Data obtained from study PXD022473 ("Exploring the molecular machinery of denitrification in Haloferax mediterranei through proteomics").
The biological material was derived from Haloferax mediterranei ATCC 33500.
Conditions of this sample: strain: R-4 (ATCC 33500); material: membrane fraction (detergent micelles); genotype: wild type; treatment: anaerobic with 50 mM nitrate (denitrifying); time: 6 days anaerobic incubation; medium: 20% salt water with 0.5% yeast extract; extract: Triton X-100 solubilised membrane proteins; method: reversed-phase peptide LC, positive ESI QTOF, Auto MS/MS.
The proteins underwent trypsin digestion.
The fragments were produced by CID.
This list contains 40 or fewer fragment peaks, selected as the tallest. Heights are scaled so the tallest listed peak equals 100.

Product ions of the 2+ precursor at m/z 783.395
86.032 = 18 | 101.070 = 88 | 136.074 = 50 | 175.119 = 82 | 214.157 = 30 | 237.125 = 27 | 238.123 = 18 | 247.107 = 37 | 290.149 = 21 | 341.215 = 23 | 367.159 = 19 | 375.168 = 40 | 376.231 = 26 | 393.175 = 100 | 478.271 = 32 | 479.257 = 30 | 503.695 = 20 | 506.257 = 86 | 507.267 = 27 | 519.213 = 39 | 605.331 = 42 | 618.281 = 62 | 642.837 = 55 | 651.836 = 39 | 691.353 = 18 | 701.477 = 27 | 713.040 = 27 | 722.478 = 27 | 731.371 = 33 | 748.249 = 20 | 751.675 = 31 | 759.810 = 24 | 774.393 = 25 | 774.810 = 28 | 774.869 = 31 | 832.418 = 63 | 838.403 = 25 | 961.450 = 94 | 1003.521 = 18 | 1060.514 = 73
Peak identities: imm(Q) = 101.07, imm(Y) = 136.07, y1 = 175.12, a2 = 237.13, b2-H2O = 247.11, y2 = 290.15, internal QLV = 341.22, b3-H2O = 375.17, b3 = 393.18, b4 = 506.26, y4 = 519.21, b5 = 605.33, y5 = 618.28, y11-NH3++ = 642.84, y6 = 731.37, p-H2O++ = 774.39, p-NH3++ = 774.87, y7 = 832.42, y8 = 961.45, y9 = 1060.51
ID: YTQLVETLVNDDR
Est. probability: 0.99
PTMs: none
Molecular formula: C67H108N18O25
Monoisotopic mass: 1564.7733 Da
Intensity explained: 68%